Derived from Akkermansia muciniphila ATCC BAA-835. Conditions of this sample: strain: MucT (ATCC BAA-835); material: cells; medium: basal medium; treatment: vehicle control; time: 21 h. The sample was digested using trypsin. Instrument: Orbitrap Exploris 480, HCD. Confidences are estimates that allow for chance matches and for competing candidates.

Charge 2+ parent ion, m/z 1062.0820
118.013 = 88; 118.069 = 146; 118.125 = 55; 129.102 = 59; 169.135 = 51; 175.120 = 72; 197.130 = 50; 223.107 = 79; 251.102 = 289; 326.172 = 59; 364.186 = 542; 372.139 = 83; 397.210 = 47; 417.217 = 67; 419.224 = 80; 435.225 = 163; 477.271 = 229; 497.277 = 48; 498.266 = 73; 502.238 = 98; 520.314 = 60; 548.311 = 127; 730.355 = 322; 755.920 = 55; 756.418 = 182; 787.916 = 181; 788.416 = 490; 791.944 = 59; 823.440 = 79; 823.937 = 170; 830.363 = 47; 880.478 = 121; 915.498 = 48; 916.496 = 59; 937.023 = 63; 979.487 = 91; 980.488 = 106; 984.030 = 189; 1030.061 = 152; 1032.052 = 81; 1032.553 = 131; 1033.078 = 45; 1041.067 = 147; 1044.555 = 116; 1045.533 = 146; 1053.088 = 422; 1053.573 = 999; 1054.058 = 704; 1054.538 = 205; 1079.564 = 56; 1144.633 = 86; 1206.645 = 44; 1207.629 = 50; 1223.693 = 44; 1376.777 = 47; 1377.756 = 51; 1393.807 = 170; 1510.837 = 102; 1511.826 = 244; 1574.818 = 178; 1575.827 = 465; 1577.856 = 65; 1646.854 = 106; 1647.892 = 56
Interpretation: MVRDLDFPVRIHGAEIVR (60%)
Precursor neutral mass: 2122.149 Da
Labelled peaks:
y(1) 175.120
y(12) 1393.807
b(4) 502.238
b(6) 730.355
y(12)-NH3 1376.777
b(16)-H2O^2+ 916.496
precursor-H2O^2+ 1053.088
precursor-NH3^2+ 1053.573